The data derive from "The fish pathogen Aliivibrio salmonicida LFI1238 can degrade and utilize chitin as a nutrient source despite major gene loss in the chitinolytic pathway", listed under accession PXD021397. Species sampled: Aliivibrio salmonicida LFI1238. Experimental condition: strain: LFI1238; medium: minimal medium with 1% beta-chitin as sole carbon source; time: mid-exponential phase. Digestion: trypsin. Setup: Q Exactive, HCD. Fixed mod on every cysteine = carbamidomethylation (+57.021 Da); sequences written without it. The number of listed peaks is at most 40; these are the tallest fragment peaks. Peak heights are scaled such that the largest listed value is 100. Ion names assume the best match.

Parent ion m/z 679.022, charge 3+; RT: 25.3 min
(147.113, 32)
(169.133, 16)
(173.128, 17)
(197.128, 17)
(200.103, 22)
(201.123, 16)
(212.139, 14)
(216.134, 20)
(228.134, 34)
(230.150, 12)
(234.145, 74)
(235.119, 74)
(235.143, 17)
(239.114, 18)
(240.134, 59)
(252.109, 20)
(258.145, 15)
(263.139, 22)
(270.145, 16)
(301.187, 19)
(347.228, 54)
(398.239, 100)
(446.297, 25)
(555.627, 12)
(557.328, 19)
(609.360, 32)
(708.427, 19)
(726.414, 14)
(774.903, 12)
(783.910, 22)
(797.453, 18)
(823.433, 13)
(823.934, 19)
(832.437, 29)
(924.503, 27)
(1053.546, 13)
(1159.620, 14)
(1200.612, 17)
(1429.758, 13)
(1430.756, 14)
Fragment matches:
y1: 147.113
int. SI-CO: 173.128
int. SI: 201.123
y2-H2O: 216.134
int. IN: 228.134
a3: 230.150
y2: 234.145
int. PH: 235.119
int. VY-CO: 235.143
int. HT: 239.114
b3-H2O: 240.134
b3: 258.145
int. VY: 263.139
y3: 347.228
y4: 446.297
y5: 609.360
y6: 708.427
y13-H2O^2: 774.903
y13^2: 783.910
y14-H2O^2: 823.433
y14-H2O^2+i: 823.934
y14^2: 832.437
y8: 924.503
y9: 1053.546
y10: 1200.612
y12: 1429.758
y12+i: 1430.756
Match: GSINPHTKFESEVYVLSK
ID confidence: 0.99
Competing matches: none in contention
Modifications: none
Formula: C92H143N23O29
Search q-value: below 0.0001
From protein: Elongation factor Tu (tuf, B6ENS0)
Location: 297-314
Protein's organism: Aliivibrio salmonicida
Observed mass: 2034.044 Da
Order not fixed by the main ion series: G1-I3, T7-K8, S11-E12
Likely also present: HNVTKPVVSYIAGVTAPPGK/3 at m/z 679.05, with b2 252.109, y3 301.187, y4 398.239, y8 726.414, y9 797.453